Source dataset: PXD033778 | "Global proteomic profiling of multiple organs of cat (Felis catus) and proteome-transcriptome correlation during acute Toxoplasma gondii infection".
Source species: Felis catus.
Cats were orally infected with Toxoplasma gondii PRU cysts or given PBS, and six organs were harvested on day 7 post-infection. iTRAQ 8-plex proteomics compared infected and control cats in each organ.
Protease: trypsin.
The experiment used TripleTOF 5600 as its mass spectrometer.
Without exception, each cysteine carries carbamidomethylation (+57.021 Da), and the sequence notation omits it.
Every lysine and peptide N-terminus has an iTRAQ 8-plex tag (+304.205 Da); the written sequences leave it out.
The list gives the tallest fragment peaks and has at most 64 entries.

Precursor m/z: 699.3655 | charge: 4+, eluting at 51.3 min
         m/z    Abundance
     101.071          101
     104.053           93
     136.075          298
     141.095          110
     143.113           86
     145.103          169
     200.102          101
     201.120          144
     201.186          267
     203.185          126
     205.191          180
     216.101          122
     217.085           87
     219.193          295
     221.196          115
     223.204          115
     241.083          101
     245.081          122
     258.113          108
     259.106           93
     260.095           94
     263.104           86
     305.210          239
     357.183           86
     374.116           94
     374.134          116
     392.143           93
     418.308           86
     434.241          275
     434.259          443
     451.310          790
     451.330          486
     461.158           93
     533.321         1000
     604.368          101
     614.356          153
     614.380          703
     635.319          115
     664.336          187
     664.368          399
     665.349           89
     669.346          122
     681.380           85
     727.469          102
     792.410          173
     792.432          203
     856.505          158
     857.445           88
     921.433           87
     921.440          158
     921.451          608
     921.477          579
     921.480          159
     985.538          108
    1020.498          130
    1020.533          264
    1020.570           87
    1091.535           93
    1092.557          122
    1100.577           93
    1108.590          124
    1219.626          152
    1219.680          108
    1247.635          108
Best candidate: EVMQEVAQLSQFDEELYK - near certain
Mods: only the fixed ones
Monoisotopic mass: 2793.4356 Da
Explained intensity: 51%
Bonds covered: 14 of 17
Protein's organism: Felis catus
Order taken from the database: A7-Q8, L9-Q11
Fragment annotation:
| m/z | ion |
|---|---|
| 101.071 | imm. Q |
| 104.053 | imm. M |
| 136.075 | imm. Y |
| 200.102 | internal-AQ |
| 263.104 | internal-FD |
| 305.210 | cleaved tag |
| 374.116 | internal-DEE |
| 374.134 | internal-FDE-H2O |
| 392.143 | internal-FDE |
| 434.259 | b1 |
| 451.310 | y1 |
| 533.321 | b2 |
| 614.380 | y2 |
| 664.368 | b3 |
| 727.469 | y3 |
| 792.432 | b4 |
| 856.505 | y4 |
| 921.477 | b5 |
| 985.538 | y5 |
| 1020.533 | b6 |
| 1100.577 | y6 |
| 1219.626 | b8 |
| 1247.635 | y7 |